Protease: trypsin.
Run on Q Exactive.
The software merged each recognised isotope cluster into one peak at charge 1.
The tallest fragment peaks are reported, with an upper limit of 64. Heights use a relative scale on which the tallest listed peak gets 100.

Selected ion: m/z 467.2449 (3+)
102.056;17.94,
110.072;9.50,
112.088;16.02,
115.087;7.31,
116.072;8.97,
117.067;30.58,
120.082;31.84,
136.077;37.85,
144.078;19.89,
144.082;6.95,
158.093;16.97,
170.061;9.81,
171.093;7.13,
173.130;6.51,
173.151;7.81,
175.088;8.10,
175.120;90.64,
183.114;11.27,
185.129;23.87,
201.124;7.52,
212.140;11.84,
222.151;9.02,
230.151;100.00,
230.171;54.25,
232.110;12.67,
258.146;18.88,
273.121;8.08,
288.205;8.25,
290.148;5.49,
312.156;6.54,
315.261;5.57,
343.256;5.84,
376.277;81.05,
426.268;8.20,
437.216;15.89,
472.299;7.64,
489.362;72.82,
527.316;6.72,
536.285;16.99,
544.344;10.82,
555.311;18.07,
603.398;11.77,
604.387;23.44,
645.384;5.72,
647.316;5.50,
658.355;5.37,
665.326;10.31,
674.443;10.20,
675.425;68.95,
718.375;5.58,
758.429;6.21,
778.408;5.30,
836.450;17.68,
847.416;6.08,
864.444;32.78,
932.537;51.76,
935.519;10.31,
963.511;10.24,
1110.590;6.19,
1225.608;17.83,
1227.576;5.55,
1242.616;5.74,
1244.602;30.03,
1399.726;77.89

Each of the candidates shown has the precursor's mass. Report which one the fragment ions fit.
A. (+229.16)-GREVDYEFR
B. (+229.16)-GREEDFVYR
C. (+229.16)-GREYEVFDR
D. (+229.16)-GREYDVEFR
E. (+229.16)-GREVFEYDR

Choose C, (+229.16)-GREYEVFDR. Count of matched b and y ions: 3 for A, 3 for B, 10 for C, 4 for D and 5 for E.

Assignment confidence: 99%
Matched peaks: 175.120 (y1); 1399.726 (p); 230.171 (whole tag); 136.077 (Y immonium); 864.444 (b5); 120.082 (F immonium); 555.311 (b3-NH3); 102.056 (E immonium); 1225.608 (b8); 836.450 (a5); 536.285 (y4); 158.093 (y1-NH3); 112.088 (R-NH3 immonium); 437.216 (y3); 544.344 (a3); 665.326 (y5); 935.519 (a6); 963.511 (b6); 222.151 (b2 2+); 426.268 (b2-NH3); 273.121 (y2-NH3); 1110.590 (b7); 847.416 (b5-NH3); 718.375 (b4-NH3); 647.316 (y5-H2O); 290.148 (y2)